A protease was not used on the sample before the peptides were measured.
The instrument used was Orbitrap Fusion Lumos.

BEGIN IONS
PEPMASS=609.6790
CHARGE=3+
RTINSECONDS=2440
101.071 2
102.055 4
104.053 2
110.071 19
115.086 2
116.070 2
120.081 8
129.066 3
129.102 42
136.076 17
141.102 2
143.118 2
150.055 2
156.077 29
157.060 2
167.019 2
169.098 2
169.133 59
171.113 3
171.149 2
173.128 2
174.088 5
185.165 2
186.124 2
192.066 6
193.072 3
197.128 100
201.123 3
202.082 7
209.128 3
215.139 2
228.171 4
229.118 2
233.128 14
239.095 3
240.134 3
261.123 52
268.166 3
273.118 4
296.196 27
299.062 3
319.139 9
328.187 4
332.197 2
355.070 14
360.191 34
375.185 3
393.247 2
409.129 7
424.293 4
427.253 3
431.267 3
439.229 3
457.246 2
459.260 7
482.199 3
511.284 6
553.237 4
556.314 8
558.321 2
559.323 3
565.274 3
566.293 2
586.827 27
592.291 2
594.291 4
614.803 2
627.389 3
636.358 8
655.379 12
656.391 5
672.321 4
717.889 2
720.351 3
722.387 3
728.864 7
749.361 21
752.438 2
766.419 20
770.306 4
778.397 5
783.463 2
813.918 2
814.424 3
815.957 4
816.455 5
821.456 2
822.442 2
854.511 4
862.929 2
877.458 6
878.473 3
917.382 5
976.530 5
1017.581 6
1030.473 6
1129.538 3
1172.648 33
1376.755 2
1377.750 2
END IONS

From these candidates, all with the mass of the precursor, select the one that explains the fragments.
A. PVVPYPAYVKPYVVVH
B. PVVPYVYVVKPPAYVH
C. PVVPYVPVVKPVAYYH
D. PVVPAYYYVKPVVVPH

Answer: C, PVVPYVPVVKPVAYYH.

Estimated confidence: 99%
Matched peaks:
  197.128 b2
  169.133 a2
  261.123 PY internal
  360.191 VPY internal
  1172.648 y10
  156.077 y1
  296.196 b3
  586.827 y10 2+
  749.361 y6
  766.419 y13 2+
  110.071 immonium H
  136.076 immonium Y
  233.128 PY-CO internal
  655.379 b6
  319.139 y2
  636.358 y11 2+
  556.314 b5
  459.260 VVPY internal
  511.284 y13 3+
  877.458 y7
  816.455 y14 2+ 13C
  976.530 y8
  815.957 y14 2+
  424.293 PVVK internal
  553.237 y4
  228.171 VK internal
  594.291 PVAYY internal
  375.185 y6 2+
  482.199 y3
  171.113 VA internal
  627.389 a6
  439.229 y7 2+
  268.166 PVA internal
  457.246 PYVP internal
  752.438 b7
  393.247 b4
  717.889 y12 2+
  143.118 VA-CO internal
Probable co-eluting peptide: NSAVLDVVIFHRDDNN/3 at m/z 609.97, with b2 202.082, b3 273.118, y7 917.382, y8 1030.473, y9 1129.538